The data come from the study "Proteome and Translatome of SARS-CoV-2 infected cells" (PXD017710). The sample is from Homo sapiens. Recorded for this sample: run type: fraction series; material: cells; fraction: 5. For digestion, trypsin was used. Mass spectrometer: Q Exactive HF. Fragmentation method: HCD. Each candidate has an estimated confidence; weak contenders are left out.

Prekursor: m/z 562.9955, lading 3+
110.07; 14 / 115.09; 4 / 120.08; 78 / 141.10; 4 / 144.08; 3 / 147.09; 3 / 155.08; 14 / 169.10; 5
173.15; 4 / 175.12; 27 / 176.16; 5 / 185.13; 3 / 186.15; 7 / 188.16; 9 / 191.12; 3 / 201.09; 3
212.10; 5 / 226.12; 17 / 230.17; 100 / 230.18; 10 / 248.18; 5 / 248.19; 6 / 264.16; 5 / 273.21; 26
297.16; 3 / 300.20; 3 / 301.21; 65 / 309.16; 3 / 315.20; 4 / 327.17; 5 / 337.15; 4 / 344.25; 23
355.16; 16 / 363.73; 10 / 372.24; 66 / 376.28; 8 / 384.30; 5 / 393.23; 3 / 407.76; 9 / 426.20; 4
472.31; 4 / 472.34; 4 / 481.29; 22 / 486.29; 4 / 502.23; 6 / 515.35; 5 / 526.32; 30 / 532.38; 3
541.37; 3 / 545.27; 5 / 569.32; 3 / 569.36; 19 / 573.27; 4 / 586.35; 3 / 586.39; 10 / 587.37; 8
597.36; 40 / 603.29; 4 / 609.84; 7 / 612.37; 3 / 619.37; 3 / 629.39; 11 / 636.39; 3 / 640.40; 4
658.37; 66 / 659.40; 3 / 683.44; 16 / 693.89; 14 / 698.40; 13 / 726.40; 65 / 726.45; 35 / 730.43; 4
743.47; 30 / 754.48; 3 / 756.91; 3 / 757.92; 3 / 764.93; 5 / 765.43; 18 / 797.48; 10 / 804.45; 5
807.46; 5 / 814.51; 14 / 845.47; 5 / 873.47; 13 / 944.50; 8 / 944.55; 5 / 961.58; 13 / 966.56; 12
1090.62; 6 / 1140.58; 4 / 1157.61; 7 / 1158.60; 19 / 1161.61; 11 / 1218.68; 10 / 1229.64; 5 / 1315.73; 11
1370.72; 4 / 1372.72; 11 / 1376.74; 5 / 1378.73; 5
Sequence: [TMT6plex]-AAPGAEFAPNK[TMT6plex]R [99%]
Mass error: +1.7 ppm
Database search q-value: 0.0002
Ions assigned:
imm(F) 120.08
internal AP-CO 141.10
internal PG 155.08
internal AP 169.10
y1 175.12
internal AE 201.09
internal PN 212.10
internal APG 226.12
whole tag 230.17
a1 273.21
internal APGA 297.16
b1 301.21
y3-NH3++ 315.20
a2 344.25
internal PGAE 355.16
y4-NH3++ 363.73
b2 372.24
y5++ 407.76
internal NK[TMT6plex] 472.31
y6++ 481.29
internal PGAEF 502.23
y2-NH3 515.35
b4 526.32
y2 532.38
a5 569.36
internal PGAEFA 573.27
b5 597.36
y9++ 609.84
y3-NH3 629.39
internal APNK[TMT6plex] 640.40
y10++ 658.37
y11++ 693.89
a6 698.40
b6 726.40
y4-NH3 726.45
y4 743.47
y5-NH3 797.48
y5 814.51
a7 845.47
b7 873.47
b8 944.50
y6-NH3 944.55
y6 961.58
y7 1090.62
y9 1218.68
y10 1315.73